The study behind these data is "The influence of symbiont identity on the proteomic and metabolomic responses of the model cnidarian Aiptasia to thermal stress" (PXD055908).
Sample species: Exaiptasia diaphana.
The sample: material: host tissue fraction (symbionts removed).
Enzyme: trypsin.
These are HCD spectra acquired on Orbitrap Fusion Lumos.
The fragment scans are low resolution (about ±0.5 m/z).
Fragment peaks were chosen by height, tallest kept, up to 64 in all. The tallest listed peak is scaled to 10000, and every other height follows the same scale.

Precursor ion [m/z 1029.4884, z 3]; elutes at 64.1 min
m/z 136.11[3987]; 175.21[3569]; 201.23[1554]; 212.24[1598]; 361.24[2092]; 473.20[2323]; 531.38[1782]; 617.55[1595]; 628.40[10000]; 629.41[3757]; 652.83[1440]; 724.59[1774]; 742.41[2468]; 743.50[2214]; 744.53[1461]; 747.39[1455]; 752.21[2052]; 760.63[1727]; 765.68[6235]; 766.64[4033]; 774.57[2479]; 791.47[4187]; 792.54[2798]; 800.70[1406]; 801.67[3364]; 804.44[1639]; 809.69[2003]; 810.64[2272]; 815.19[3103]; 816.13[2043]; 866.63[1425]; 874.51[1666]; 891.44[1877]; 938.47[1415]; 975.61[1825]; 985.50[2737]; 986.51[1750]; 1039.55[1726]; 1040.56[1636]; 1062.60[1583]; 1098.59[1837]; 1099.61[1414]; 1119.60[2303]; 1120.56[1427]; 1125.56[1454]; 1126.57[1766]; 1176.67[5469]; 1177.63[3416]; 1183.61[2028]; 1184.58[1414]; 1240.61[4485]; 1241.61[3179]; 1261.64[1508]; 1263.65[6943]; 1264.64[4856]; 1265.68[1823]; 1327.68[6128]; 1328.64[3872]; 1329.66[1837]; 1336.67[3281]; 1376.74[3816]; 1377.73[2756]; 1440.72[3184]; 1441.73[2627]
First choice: C(+39.99)DVDIRKDLYANTVLSGGSTM(+15.99)YPGIADR
Match confidence: 70%
Competing matches: something else, probability 30%
Neutral mass: 3085.443 Da
Identified fragments: {"175.21": "y1+", "361.24": "y3+", "531.38": "y5+", "628.40": "y6+", "791.47": "y7+", "938.47": "y8+", "1039.55": "y9+", "1126.57": "y10+", "1183.61": "y11+", "1240.61": "y12+", "1327.68": "y13+", "1440.72": "y14+", "473.20": "b4+", "742.41": "b6+", "985.50": "b8+", "1098.59": "b9+", "1261.64": "b10+", "774.57": "b13++", "815.19": "b14-H2O++", "136.11": "Y immonium", "629.41": "y6+ isotope", "986.51": "b8+ isotope", "1099.61": "b9+ isotope", "1184.58": "y11+ isotope", "1241.61": "y12+ isotope", "1328.64": "y13+ isotope", "1441.73": "y14+ isotope"}